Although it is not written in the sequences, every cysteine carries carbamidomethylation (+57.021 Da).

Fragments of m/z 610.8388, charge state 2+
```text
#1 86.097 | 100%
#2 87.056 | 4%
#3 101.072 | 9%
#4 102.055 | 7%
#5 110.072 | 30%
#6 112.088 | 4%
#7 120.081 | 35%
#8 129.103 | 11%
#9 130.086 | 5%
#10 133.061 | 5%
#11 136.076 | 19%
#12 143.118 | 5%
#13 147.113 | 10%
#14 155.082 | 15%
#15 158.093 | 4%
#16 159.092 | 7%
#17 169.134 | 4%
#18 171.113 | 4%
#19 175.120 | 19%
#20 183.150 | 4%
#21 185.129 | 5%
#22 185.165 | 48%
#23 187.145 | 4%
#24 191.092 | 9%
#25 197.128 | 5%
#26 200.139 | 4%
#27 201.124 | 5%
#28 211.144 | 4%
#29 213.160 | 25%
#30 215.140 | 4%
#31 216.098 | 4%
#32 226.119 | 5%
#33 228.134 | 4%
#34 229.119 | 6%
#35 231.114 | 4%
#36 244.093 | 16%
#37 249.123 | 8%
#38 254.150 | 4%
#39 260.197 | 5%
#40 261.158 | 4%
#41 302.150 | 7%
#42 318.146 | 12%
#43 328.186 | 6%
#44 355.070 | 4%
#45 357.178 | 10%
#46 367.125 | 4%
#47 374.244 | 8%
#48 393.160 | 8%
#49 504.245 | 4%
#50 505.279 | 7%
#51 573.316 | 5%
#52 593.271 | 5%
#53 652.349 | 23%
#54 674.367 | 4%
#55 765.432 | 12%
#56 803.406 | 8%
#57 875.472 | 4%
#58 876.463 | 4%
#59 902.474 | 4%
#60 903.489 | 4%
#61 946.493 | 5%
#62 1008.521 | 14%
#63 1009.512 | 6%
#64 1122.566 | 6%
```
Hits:
  VLDQIFMNLK, probability 99%
PTMs: none
Elemental formula: C56H93N13O15S
Theoretical neutral mass: 1219.6635 Da
Cleavages seen: 8 of 9
Species: Streptomyces rimosus
Precursor neutral mass: 1219.663 Da
Peaks accounted for: 147.113 -> y1 | 260.197 -> y2 | 374.244 -> y3 | 505.279 -> y4 | 652.349 -> y5 | 765.432 -> y6 | 1008.521 -> y8 | 213.160 -> b2 | 328.186 -> b3 | 129.103 -> y1-H2O | 130.086 -> y1-NH3 | 876.463 -> y7-NH3 | 185.165 -> a2 | 200.139 -> int(NL-CO) | 201.124 -> int(LD-CO) | 216.098 -> int(DQ-CO) | 228.134 -> int(NL) | 229.119 -> int(LD) | 244.093 -> int(DQ) | 261.158 -> int(IF) | 357.178 -> int(LDQ) | 393.160 -> int(FMN) | 504.245 -> int(DQIF) | 86.097 -> immonium L/I | 87.056 -> immonium N | 101.072 -> immonium Q | 120.081 -> immonium F

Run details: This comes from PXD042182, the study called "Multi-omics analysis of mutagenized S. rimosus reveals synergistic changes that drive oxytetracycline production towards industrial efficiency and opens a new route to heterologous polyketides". Source species: Streptomyces rimosus subsp. rimosus. Conditions of this sample: material: cells. Digested with trypsin. Instrument of acquisition: Q Exactive HF. The peak lists were processed by MaxQuant, which moves fragments of known charge to their 1+ m/z.